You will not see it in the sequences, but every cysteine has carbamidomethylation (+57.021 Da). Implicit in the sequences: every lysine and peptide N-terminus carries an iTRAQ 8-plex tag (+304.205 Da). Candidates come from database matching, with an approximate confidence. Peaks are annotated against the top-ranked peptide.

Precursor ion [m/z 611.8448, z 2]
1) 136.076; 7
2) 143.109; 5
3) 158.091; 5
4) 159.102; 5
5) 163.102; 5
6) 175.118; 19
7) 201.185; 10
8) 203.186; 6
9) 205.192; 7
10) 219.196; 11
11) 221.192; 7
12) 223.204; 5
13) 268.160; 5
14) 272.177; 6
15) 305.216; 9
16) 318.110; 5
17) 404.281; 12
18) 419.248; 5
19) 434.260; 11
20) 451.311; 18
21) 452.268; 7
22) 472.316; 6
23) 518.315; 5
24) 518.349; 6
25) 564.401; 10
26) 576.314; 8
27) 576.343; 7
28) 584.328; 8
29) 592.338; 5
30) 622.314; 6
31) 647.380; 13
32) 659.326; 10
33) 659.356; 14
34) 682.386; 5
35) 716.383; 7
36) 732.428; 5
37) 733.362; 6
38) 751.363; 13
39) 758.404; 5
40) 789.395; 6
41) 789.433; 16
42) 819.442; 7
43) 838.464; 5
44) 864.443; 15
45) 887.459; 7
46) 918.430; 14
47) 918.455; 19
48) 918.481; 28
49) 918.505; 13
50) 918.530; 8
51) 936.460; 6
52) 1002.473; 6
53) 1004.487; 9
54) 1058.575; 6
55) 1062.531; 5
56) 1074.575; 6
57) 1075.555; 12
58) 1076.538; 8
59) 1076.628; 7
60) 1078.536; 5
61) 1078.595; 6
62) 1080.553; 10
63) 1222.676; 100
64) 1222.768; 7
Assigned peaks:
m/z 175.118: y1
m/z 472.316: y4
m/z 789.433: y7
m/z 434.260: b1
m/z 622.314: b3
m/z 751.363: b4
m/z 864.443: b5
m/z 158.091: y1-NH3
m/z 733.362: b4-H2O
m/z 1222.676: precursor
Best candidate: EGMELLAR - 98%
Mods: only the fixed ones | Theoretical neutral mass: 1221.6694 Da | Mass error: +4.6 ppm | Share of listed intensity explained: 31% | From protein: RAB3 GTPase activating non-catalytic protein subunit 2 (RAB3GAP2, A0ABI7W399) | Organism: Felis catus | Residues whose order the peaks leave open: G2-M3, L6-A7

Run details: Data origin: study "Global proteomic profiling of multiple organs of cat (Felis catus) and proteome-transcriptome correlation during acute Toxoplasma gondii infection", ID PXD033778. The sample was prepared from Felis catus. Sample conditions: time: 7 days post-infection. Digested with trypsin. The instrument used was TripleTOF 5600.